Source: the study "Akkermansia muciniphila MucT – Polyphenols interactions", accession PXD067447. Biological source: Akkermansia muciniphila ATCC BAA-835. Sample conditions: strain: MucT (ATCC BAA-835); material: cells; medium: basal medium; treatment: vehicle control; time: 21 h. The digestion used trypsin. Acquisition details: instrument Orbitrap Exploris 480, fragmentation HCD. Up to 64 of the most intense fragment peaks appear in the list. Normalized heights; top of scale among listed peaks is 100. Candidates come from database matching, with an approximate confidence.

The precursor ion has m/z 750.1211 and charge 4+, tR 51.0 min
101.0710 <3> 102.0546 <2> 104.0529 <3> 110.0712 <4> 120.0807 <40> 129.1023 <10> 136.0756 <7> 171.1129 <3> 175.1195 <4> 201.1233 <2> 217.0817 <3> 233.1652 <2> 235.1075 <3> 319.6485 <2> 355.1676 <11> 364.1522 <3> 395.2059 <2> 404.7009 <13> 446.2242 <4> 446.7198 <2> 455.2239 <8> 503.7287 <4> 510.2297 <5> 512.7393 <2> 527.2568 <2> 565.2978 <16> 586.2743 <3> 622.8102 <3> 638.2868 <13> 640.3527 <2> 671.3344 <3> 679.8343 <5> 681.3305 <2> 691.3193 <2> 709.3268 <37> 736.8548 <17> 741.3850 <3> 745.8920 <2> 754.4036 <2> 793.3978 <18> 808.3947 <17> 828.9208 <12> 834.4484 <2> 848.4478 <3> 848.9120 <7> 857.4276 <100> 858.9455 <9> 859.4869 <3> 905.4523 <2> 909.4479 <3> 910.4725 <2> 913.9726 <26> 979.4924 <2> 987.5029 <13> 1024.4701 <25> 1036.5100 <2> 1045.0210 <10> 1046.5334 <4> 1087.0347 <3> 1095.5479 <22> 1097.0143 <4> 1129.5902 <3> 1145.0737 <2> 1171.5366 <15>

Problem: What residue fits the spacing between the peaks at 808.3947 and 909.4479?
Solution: For a gap of 101.0532, the match is threonine (T), with residue mass 101.0477.

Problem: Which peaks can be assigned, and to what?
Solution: [(101.0710, "Imm-Q"), (104.0529, "Imm-M"), (110.0712, "Imm-H"), (120.0807, "Imm-F"), (171.1129, "internal-AV"), (175.1195, "y_1"), (201.1233, "internal-SI"), (217.0817, "internal-TD"), (319.6485, "b_6(2+)"), (355.1676, "b_7(2+)"), (364.1522, "internal-TDF"), (395.2059, "b_4"), (404.7009, "b_8(2+)"), (446.2242, "b_9-H2O(2+)"), (455.2239, "b_9(2+)"), (503.7287, "b_10-H2O(2+)"), (510.2297, "b_5"), (512.7393, "b_10(2+)"), (565.2978, "y_10(2+)"), (586.2743, "b_11(2+)"), (622.8102, "y_11(2+)"), (638.2868, "b_6"), (640.3527, "y_6-NH3"), (671.3344, "b_13(2+)"), (679.8343, "y_12(2+)"), (681.3305, "a_7"), (691.3193, "b_7-H2O"), (709.3268, "b_7"), (736.8548, "y_13(2+)"), (754.4036, "y_7-NH3"), (793.3978, "y_14(2+)"), (808.3947, "b_8"), (828.9208, "y_15(2+)"), (848.9120, "y_16-NH3(2+)"), (857.4276, "y_16(2+)"), (905.4523, "y_17-NH3(2+)"), (909.4479, "b_9"), (913.9726, "y_17(2+)"), (987.5029, "y_18(2+)"), (1024.4701, "b_10"), (1036.5100, "y_19-NH3(2+)"), (1045.0210, "y_19(2+)"), (1087.0347, "y_20-NH3(2+)"), (1095.5479, "y_20(2+)"), (1129.5902, "y_10"), (1145.0737, "y_21(2+)"), (1171.5366, "b_11")]

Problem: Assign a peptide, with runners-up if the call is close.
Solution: HGSIDQAVTDFLGALNNDMLNNPSAARR
Match probability: 99%

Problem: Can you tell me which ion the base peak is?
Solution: That peak, m/z 857.4276, is y_16(2+): the last 16 residues (GALNNDMLNNPSAARR), charge 2+.